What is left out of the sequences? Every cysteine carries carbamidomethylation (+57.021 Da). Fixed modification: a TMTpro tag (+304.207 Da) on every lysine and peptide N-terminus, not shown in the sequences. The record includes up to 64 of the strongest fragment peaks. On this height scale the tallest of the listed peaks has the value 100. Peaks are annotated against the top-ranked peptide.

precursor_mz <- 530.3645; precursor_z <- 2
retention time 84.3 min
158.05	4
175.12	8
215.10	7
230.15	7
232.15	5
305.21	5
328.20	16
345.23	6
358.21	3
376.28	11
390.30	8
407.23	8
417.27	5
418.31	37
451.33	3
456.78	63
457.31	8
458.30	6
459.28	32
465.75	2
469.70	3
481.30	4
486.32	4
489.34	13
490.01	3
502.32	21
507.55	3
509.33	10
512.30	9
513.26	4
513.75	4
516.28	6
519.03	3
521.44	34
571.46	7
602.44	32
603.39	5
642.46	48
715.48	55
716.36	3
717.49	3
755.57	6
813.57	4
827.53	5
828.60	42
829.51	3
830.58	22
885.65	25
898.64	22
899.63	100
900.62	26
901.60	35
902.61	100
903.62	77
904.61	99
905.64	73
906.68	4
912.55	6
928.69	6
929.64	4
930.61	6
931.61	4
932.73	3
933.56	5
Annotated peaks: 175.12 -> y1 +R, 232.15 -> y2 +G, 345.23 -> y3 +L, 571.46 -> y5 +LI, 642.46 -> y6 +A, 418.31 -> b1 +I, 489.34 -> b2 +A, 602.44 -> b3 +L, 715.48 -> b4 +I, 828.60 -> b5 +L, 885.65 -> b6 +G, 158.05 -> y1-NH3, 215.10 -> y2-NH3, 328.20 -> y3-NH3, 390.30 -> a1, 521.44 -> precursor-H2O++, 603.39 -> b3 iso1, 716.36 -> b4 iso1, 829.51 -> b5 iso1
Possible sequences:
* IALILGR	0.90
Formula: C43[13C]7H91N11[15N]2O11
Calculated mass: 1058.7137 Da
Precursor mass error: +0.7 ppm
Explained intensity: 30%
Backbone bonds with an ion: 6 of 6
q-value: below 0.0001
Observed mass: 1058.714 Da
Order not shown by the fragments: none

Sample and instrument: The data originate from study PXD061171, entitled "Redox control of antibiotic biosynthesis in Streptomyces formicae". Sample: Streptomyces formicae. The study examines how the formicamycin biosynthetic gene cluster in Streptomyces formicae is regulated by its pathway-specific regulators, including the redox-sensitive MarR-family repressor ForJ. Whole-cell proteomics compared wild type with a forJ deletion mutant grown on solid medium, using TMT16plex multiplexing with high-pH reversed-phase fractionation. Conditions of this sample: material: whole-cell biomass; medium: SFM agar; time: 5 days growth. Digested with trypsin. The fragmentation method was CID, and the measurements were made on Orbitrap Eclipse. Fragment masses are of low resolution, good to about 0.5 m/z.